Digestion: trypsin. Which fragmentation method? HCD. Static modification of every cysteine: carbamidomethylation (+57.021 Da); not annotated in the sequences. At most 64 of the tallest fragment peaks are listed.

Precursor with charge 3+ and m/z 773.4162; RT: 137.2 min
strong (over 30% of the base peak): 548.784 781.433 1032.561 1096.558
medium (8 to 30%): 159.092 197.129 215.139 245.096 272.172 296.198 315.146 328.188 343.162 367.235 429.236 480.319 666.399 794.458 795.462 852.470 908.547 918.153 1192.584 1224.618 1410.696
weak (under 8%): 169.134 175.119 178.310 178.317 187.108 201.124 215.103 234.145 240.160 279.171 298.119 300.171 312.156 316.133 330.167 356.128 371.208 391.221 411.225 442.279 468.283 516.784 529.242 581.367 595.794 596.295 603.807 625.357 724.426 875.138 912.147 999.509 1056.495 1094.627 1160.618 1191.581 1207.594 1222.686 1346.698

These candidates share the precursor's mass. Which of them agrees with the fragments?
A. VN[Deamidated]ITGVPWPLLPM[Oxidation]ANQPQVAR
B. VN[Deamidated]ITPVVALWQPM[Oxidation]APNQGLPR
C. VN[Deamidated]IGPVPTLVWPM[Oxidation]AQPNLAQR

B, peptide VN[Deamidated]ITPVVALWQPM[Oxidation]APNQGLPR.

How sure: 0.98
Marked peaks: 159.092 [imm. W] | 169.134 [int. PV-CO] | 175.119 [y(1)+] | 187.108 [a(2)+] | 197.129 [int. PV] | 215.103 [b(2)+] | 215.139 [int. IT] | 245.096 [int. PM[Oxidation]] | 272.172 [y(2)+] | 296.198 [int. PVV] | 300.171 [int. LW] | 312.156 [int. N[Deamidated]IT-H2O] | 315.146 [int. WQ] | 316.133 [int. PM[Oxidation]A] | 328.188 [b(3)+] | 330.167 [int. N[Deamidated]IT] | 367.235 [int. PVVA] | 371.208 [int. ALW] | 391.221 [y(7)++] | 411.225 [b(4)-H2O+] | 429.236 [b(4)+] | 442.279 [y(4)+] | 480.319 [int. PVVAL] | 516.784 [y(10)-CH4SO++] | 548.784 [y(10)++] | 625.357 [b(6)+] | 666.399 [int. PVVALW] | 724.426 [b(7)+] | 781.433 [y(7)+] | 795.462 [b(8)+] | 852.470 [y(8)+] | 908.547 [b(9)+] | 999.509 [y(9)+] | 1032.561 [y(10)-CH4SO+] | 1094.627 [b(10)+] | 1096.558 [y(10)+] | 1160.618 [y(11)-CH4SO+] | 1207.594 [y(11)-NH3+] | 1222.686 [b(11)+] | 1224.618 [y(11)+] | 1346.698 [y(12)-CH4SO+] | 1410.696 [y(12)+]